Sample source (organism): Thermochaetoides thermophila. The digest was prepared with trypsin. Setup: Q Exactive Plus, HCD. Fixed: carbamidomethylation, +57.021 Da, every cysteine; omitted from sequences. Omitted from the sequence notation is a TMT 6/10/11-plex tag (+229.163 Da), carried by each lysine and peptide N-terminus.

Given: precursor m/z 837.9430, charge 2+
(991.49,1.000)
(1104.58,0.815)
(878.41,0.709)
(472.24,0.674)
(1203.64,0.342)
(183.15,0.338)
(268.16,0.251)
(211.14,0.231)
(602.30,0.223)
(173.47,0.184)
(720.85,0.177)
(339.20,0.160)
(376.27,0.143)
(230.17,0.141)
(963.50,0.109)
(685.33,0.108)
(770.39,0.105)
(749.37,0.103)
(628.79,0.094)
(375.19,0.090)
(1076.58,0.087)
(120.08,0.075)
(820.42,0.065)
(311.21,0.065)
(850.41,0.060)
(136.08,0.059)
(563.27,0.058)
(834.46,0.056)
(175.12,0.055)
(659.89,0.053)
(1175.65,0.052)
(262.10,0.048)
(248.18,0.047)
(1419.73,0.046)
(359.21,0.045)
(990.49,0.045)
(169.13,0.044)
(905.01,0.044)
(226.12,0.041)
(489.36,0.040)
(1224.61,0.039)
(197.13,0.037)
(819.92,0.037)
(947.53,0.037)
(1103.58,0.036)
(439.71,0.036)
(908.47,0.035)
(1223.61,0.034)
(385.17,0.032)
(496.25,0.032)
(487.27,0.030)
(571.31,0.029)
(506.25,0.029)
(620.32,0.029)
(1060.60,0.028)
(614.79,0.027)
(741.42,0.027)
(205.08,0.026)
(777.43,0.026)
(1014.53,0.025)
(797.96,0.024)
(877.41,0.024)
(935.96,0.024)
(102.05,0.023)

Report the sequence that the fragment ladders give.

The uncharged mass of the precursor at m/z 837.9430 (2+) is 1673.871 Da.

Stepping through the y ions from the C-terminus, beginning from water plus a proton (19.018):
y 205.08: +186.06 = a gap (could be W, or A + D, or E + G, in either order)
y 262.10: +57.02 = G
y 375.19: +113.09 = L/I
y 472.24: +97.05 = P
y 571.31: +99.07 = V
Delta mass, final y ion to intact peptide (MH+): 1103.57 = a gap, left open

Starting from a proton (1.007), the b series reads from the N-terminus:
b1 359.21: +358.20 = E with the terminal +229.16
b2 487.27: +128.06 = Q
b3 602.30: +115.03 = D
b4 749.37: +147.07 = F
b5 878.41: +129.04 = E
b6 991.49: +113.08 = L/I
b7 1104.58: +113.09 = L/I
b8 1203.64: +99.06 = V

Sequence with mass gaps: EQDFELLVPLG[186.06]. Read L as L or I.

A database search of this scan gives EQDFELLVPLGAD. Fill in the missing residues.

186.06: AD, 186.064 by calculation
Total: 1673.872 Da calculated, 1673.871 Da from the precursor.

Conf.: 99%
Ions assigned: {"102.05": "immonium E", "120.08": "immonium F", "169.13": "internal-VP-CO", "183.15": "internal-PL-CO", "197.13": "internal-VP", "205.08": "y2", "211.14": "internal-PL", "230.17": "intact tag", "262.10": "y3", "268.16": "internal-PLG", "339.20": "internal-PLGA", "359.21": "b1", "375.19": "y4", "472.24": "y5", "487.27": "b2", "571.31": "y6", "602.30": "b3", "749.37": "b4", "850.41": "a5", "878.41": "b5", "963.50": "a6", "991.49": "b6", "1076.58": "a7", "1104.58": "b7", "1175.65": "a8", "1203.64": "b8"}